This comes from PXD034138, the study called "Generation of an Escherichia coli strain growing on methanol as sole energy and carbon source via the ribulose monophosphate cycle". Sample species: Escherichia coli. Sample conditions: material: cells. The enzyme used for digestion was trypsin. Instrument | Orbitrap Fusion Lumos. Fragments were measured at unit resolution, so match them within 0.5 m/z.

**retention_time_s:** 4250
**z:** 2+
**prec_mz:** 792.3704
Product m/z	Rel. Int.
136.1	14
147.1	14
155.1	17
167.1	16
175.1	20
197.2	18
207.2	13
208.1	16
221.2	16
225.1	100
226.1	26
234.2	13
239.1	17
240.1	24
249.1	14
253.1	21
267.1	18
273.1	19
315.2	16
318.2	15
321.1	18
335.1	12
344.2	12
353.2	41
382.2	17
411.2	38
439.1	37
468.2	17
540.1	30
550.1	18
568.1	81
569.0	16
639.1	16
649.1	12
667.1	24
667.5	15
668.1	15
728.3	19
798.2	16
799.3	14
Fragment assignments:
  147.1 y1
  234.2 y2
  321.1 y3
  468.2 y4
  225.1 b2
  353.2 b3
  207.2 b2-H2O
  335.1 b3-H2O
  550.1 b5-NH3
  197.2 a2
Ranking:
1. SHQLTFADSEFSSK - 99%
Molecular formula: C69H102N18O25; Mass error: -0.1 ppm; Explained intensity: 30%; Bonds covered: 6 of 13; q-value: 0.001; Precursor neutral mass: 1582.726 Da